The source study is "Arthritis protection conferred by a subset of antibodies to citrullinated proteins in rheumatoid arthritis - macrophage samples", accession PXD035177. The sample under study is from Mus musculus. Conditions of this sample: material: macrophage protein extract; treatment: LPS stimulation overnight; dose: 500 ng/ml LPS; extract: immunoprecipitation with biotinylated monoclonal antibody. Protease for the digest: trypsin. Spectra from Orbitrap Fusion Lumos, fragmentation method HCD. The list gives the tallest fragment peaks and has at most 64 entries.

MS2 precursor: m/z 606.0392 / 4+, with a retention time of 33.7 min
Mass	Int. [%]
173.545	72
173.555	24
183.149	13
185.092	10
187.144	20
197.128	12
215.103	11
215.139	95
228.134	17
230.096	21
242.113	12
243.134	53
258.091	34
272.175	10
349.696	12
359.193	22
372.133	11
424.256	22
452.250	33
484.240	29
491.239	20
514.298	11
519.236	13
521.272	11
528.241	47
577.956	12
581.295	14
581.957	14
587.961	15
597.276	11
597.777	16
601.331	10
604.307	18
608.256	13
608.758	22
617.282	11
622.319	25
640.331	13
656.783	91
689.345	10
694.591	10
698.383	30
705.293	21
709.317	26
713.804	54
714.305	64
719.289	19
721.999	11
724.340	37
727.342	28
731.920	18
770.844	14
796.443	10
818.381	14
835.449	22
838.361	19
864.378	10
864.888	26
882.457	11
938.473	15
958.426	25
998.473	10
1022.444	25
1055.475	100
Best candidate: LEPSGPISTINPC(+57.02)PPC(+57.02)KEC(+57.02)HK (confidence 0.99)
Modifications: carbamidomethylation on C13, carbamidomethylation on C16 and carbamidomethylation on C19 | Formula: C102H165N29O33S3 | Error: -0.4 ppm | Explained intensity: 45% | Bond coverage: 10 of 20 | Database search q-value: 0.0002 | Order not shown by the fragments: L1-E2, P3-G5, S8-T9, P15-K21
Peak identities: y8 = 1055.475, a2 = 215.139, y10++ = 656.783, y11++ isotope = 714.305, y11++ = 713.804, b2 = 243.134, y8++ = 528.241, internal-PSGPI = 452.250, b5 = 484.240, y7 = 958.426, y11-NH3++ = 705.293, b6 = 581.295, y9++ = 608.256, y8-H2O++ = 519.236, internal-PSG = 242.113, internal-NPC(+57.02) = 372.133, b9 = 882.457, y14++ = 864.378